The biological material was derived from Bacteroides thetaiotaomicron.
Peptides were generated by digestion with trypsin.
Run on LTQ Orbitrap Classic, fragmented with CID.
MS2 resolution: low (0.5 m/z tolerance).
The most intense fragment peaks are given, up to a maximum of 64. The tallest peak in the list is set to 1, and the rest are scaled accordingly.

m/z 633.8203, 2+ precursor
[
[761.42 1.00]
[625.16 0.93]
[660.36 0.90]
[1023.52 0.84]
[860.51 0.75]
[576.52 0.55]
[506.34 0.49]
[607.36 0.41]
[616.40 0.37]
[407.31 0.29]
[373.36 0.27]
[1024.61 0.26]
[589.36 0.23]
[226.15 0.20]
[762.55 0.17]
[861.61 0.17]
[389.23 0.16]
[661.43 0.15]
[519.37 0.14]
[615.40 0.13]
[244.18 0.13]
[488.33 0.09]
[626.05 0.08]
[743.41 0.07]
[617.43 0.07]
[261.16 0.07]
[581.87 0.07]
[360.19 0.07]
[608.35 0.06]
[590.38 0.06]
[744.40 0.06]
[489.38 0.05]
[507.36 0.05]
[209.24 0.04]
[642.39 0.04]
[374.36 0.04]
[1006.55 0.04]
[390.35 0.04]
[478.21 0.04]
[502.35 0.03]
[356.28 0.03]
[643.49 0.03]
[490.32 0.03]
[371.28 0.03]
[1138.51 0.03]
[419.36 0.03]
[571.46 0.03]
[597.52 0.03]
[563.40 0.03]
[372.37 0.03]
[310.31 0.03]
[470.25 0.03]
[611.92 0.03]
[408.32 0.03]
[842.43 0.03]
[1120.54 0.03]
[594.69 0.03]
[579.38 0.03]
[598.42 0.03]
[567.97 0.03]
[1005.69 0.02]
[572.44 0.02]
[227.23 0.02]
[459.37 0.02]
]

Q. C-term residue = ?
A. Lysine, symbol K.

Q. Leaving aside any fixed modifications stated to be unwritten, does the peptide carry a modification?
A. Nope.

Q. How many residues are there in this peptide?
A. It has 11 residues.

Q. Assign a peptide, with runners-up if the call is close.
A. DKYVTPSTNNK [confident]

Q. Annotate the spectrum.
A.
226.15 → b2-H2O
244.18 → b2
261.16 → y2
389.23 → b3-H2O
407.31 → b3
408.32 → b3+i
488.33 → b4-H2O
506.34 → b4
507.36 → b4+i
563.40 → y5
576.52 → y10(2+)
579.38 → a5
589.36 → b5-H2O
607.36 → b5
608.35 → b5+i
625.16 → prec-H2O(2+)
642.39 → y6-H2O
660.36 → y6
661.43 → y6+i
743.41 → y7-H2O
761.42 → y7
762.55 → y7+i
842.43 → y8-H2O
860.51 → y8
861.61 → y8+i
1023.52 → y9
1024.61 → y9+i
1120.54 → b10

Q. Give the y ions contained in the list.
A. y2, y5, y6, y7, y8, y9 and y10.

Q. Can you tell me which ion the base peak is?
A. The signal at m/z 761.42 is annotated y7: the last 7 residues (TPSTNNK), charge 1+.

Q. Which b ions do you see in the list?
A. b2, b3, b4, b5 and b10.